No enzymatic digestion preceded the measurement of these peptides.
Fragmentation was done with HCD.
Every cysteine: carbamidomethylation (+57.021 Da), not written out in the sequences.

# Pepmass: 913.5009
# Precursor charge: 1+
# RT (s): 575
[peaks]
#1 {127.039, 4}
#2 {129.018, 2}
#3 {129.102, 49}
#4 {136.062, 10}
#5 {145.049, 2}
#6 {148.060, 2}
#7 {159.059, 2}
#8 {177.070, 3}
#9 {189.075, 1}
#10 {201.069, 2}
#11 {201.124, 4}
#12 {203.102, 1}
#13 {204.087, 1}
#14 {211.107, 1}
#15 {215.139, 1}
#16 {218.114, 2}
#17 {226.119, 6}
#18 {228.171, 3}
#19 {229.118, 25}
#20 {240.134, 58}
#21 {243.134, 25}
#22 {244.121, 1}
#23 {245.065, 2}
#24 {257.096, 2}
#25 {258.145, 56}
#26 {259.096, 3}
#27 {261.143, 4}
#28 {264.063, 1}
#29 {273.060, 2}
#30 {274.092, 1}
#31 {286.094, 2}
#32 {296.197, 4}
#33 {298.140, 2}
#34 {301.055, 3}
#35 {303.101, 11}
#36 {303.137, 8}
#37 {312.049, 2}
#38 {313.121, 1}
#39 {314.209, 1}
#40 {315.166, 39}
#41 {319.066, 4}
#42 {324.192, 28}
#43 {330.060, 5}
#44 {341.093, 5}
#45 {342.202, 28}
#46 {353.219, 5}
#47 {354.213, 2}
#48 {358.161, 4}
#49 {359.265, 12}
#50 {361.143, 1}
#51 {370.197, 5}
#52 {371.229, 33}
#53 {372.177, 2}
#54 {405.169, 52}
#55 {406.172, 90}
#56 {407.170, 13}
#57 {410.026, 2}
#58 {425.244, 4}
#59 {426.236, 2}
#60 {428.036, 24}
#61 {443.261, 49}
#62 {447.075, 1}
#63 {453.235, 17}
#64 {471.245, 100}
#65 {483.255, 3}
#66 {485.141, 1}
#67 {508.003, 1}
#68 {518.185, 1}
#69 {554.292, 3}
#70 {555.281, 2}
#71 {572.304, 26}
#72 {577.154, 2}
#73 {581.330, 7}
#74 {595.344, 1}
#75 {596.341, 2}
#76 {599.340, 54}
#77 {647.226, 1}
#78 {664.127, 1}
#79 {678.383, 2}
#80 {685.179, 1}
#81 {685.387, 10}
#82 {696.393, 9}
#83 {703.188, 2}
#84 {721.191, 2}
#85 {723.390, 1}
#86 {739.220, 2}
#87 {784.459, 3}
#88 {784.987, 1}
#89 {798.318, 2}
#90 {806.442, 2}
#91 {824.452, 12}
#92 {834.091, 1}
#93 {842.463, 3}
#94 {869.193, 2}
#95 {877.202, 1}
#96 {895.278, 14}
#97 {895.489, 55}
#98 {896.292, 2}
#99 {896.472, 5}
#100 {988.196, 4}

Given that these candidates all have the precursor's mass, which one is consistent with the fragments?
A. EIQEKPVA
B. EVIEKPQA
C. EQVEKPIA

B

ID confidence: 99%
Fragment assignments: 201.124 a2, 215.139 int(IE-CO), 218.114 y2, 226.119 int(PQ), 229.118 b2, 240.134 int(EK-H2O), 243.134 int(IE), 258.145 int(EK), 314.209 a3, 315.166 y3, 342.202 b3, 353.219 int(IEK-H2O), 354.213 int(KPQ), 371.229 int(IEK), 425.244 y4-H2O, 426.236 y4-NH3, 443.261 y4, 453.235 b4-H2O, 471.245 b4, 483.255 int(EKPQ), 554.292 y5-H2O, 555.281 y5-NH3, 572.304 y5, 581.330 b5-H2O, 599.340 b5, 678.383 b6-H2O, 685.387 y6, 696.393 b6, 784.459 y7, 806.442 b7-H2O, 824.452 b7, 895.489 precursor-H2O, 896.472 precursor-NH3